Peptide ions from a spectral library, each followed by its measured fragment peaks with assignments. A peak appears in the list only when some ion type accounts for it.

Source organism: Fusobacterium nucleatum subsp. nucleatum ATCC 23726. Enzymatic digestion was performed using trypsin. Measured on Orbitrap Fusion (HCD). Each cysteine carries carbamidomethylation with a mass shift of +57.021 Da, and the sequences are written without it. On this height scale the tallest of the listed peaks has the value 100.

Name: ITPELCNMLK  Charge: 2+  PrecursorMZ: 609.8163
129.10 45 y1-H2O
130.09 41 y1-NH3
147.11 80 y1
187.14 89 a2
215.14 41 b2
340.19 27 internal-PEL
406.12 30 internal-CNM
502.75 66 y8^2
614.26 30 internal-PELCN
665.31 48 y5
745.30 31 internal-PELCNM
778.40 100 y6
907.44 76 y7
1004.49 69 y8
P(correct): 0.99